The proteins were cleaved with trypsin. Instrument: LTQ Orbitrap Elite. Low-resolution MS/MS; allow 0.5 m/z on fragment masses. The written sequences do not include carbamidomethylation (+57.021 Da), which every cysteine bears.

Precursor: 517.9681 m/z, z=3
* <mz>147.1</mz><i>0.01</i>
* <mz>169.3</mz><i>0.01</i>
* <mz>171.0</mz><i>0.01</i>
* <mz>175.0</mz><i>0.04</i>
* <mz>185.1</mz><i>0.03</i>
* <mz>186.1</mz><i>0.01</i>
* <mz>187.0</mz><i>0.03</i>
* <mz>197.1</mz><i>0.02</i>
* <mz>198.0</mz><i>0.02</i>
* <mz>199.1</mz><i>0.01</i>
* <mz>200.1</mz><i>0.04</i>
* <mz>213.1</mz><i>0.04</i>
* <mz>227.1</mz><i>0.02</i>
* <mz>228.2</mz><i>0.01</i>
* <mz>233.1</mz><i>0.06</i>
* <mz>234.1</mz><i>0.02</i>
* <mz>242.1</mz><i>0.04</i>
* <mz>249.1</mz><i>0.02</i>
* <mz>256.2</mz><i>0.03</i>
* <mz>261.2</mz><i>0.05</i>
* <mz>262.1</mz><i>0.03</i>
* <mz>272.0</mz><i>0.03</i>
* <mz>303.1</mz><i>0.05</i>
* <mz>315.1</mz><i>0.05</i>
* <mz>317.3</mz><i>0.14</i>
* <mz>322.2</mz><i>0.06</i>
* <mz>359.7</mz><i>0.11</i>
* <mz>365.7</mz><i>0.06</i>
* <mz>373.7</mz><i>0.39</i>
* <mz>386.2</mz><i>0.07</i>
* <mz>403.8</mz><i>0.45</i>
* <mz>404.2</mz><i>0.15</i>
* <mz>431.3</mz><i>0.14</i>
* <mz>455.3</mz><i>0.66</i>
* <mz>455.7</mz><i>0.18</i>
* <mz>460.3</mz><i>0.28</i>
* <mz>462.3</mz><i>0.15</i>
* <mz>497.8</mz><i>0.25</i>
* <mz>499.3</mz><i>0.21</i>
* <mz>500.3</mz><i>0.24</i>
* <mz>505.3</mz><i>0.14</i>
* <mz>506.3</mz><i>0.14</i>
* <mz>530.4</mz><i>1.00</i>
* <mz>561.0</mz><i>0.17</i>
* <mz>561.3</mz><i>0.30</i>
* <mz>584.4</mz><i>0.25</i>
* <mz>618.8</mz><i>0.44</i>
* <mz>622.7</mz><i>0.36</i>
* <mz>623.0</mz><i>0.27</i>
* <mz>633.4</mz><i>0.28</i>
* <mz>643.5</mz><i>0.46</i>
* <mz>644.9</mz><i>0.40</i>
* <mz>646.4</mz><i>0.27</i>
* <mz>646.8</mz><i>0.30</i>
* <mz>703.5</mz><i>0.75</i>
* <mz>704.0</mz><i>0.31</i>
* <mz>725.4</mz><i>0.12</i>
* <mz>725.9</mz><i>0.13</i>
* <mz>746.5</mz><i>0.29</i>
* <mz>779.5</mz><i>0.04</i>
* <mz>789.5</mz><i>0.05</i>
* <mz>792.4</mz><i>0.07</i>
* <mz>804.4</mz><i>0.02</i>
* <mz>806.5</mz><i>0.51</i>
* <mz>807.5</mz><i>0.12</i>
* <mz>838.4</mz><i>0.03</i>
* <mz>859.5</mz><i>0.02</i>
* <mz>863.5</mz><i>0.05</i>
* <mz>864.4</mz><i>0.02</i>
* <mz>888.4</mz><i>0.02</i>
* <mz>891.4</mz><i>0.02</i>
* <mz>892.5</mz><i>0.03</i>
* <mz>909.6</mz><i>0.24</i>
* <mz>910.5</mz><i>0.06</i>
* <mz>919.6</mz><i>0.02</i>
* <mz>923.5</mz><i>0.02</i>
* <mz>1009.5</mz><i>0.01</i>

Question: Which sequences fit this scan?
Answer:
1. EHVPVAIYLVNGIK, 0.99

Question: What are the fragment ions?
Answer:
317.3: y3
373.7: b7^2
403.8: y7^2
431.3: y4
455.3: b8^2
460.3: y8^2
530.4: y5
561.3: b10^2
618.8: b11^2
633.4: b6
643.5: y6
646.8: b12^2
703.5: b13^2
746.5: b7
789.5: y7-NH3
806.5: y7
807.5: y7 13C
909.6: b8
910.5: b8 13C
919.6: y8